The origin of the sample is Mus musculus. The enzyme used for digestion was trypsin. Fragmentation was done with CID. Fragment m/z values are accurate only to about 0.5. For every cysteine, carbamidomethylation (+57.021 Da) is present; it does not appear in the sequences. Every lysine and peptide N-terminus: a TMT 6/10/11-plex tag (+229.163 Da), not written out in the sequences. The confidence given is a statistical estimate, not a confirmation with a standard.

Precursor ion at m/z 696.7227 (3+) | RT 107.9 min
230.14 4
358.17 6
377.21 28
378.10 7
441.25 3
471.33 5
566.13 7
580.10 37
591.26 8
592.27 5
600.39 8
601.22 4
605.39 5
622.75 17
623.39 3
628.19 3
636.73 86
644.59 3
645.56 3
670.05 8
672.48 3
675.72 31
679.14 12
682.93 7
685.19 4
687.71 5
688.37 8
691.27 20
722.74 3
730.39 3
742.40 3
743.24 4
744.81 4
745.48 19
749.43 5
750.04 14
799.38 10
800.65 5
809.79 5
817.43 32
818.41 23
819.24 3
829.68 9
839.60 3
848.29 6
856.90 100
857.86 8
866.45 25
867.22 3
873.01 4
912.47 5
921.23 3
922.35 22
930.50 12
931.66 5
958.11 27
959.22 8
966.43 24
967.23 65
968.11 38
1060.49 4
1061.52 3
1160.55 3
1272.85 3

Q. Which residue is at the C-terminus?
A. R, that is, arginine.

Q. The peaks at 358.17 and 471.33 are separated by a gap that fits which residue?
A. The separation is 113.16, consistent with leucine or isoleucine (L/I) at residue mass 113.08.

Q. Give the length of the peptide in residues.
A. Its length is 14 residues.

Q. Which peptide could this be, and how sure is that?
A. QLESNKIPEVDMAR [99%]

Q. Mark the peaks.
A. 856.90 is b11 2+, 636.73 is b7 2+, 580.10 is b6 2+, 817.43 is y7, 377.21 is y3, 866.45 is y13 2+, 922.35 is b12 2+, 930.50 is y8, 799.38 is y7-H2O or b10 2+, 591.26 is y5, 600.39 is b3, 378.10 is y3 M+1, 358.17 is b1, 471.33 is b2, 931.66 is y8 M+1, 749.43 is b9 2+, 912.47 is y8-H2O, 601.22 is b3 M+1, 644.59 is y9 2+

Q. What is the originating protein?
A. Prosaposin (Psap, Q61207), residues 152 to 165.